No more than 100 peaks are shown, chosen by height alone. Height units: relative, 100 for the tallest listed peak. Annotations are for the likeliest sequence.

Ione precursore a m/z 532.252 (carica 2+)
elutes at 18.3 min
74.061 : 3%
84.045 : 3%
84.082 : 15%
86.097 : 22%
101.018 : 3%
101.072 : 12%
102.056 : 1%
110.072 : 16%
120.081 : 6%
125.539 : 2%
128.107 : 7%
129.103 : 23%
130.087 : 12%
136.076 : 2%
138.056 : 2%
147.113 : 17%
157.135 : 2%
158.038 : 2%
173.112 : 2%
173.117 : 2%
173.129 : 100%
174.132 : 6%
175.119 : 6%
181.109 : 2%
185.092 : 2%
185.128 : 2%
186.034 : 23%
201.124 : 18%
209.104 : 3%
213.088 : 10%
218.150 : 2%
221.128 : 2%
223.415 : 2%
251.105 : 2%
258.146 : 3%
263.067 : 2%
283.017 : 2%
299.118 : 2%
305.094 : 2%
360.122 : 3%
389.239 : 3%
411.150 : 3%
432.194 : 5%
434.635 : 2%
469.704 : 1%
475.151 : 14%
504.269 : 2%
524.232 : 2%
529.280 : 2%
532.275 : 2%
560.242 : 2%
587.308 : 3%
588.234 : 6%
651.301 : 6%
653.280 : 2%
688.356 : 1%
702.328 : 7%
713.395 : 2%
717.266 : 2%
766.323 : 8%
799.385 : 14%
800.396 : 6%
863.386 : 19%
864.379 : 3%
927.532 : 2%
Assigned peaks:
147.113 y1+
389.239 y3+
504.269 y4+
651.301 y5+
766.323 y6+
863.386 y7+
432.194 y7++
201.124 b2+
560.242 b5+
129.103 y1-H2O+
130.087 y1-NH3+
258.146 y2-H2O+
587.308 y5-CH4SO+
702.328 y6-CH4SO+
799.385 y7-CH4SO+
74.061 a1+
173.129 a2+
185.092 int(PD-CO)
213.088 int(PD)
360.122 int(PDM[+15.9949])
475.151 int(PDM[+15.9949]D)
588.234 int(PDM[+15.9949]DI)
84.045 E-H2O immonium
84.082 K-NH3 immonium
86.097 L/I immonium
102.056 E immonium
174.132 a2+ M+1
Assignment: TVPDM[+15.9949]DIEK (almost certain, 99%)
Modified residues: oxidation on M5; Elemental formula: C44H74N10O18S; Matched intensity: 70%; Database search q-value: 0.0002; Source protein: Peptidase M20 dimerisation domain-containing protein (SMACR_06937, A0A8S8ZS56); Observed mass: 1062.489 Da

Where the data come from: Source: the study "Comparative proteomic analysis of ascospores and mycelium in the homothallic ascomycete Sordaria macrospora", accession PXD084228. Sample: Sordaria macrospora. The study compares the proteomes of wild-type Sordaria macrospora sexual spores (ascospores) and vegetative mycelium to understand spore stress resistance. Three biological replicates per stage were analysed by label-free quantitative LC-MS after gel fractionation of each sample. Sample conditions: genotype: wild type; medium: SWG medium. Digestion protease: trypsin. Fragmentation: HCD; instrument: Q Exactive HF.